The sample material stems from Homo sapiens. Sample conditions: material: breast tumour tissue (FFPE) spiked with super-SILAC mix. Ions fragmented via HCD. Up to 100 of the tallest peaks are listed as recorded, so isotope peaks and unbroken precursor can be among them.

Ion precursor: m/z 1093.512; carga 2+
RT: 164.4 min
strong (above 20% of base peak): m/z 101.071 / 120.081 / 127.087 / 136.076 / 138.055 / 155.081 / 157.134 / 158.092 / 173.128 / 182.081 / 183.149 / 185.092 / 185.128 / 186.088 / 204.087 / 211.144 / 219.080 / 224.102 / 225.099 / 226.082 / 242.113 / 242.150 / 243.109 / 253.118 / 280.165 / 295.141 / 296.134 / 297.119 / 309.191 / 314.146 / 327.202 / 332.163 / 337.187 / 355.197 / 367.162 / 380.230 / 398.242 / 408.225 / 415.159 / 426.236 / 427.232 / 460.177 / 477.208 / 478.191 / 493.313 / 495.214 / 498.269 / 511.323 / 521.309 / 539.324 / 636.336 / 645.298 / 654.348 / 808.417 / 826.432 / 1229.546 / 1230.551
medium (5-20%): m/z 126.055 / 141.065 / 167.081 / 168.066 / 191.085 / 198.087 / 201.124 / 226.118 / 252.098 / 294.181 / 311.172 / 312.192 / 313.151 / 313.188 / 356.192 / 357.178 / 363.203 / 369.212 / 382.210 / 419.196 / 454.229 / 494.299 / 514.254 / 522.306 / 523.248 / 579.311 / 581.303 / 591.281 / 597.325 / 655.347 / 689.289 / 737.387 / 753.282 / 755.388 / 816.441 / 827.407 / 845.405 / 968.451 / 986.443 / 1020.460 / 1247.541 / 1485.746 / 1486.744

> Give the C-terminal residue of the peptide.
It is tyrosine (Y).

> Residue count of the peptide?
Residues: 21.

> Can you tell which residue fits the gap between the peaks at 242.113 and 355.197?
The interval measures 113.084 and matches leucine or isoleucine (L/I), residue mass 113.084.

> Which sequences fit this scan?
GPSIALDTAC[Carbamidomethyl]SSSLM[Oxidation]ALQNAY - 99%

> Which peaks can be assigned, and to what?
101.071: Imm-Q, 127.087: a2, 136.076: Imm-Y, 155.081: b2, 182.081: y1, 224.102: b3-H2O, 242.113: b3, 253.118: y2, 313.188: internal ALQ, 314.146: internal QNA, 327.202: a4, 332.163: internal LM[Oxidation]A, 337.187: b4-H2O, 355.197: b4, 356.192: internal LQN, 367.162: y3, 369.212: internal PSIA, 398.242: a5, 408.225: b5-H2O, 419.196: internal SLM[Oxidation]A, 426.236: b5, 427.232: internal ALQN, 477.208: y4-H2O, 478.191: y4-NH3, 495.214: y4, 511.323: a6, 521.309: b6-H2O, 539.324: b6, 591.281: y5-NH3, 597.325: internal PSIALD, 636.336: b7-H2O, 654.348: b7, 655.347: b7 isotope, 737.387: b8-H2O, 755.388: b8, 808.417: b9-H2O, 826.432: b9, 968.451: b10-H2O, 986.443: b10, 1229.546: b13-H2O, 1230.551: b13-H2O isotope, 1247.541: b13

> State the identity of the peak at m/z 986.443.
Peak m/z 986.443 -> b10: the first 10 residues (GPSIALDTAC), charge 1+.

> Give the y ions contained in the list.
y1, y2, y3 and y4.

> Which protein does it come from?
Fatty acid synthase (FASN, P49327), residues 152 to 172.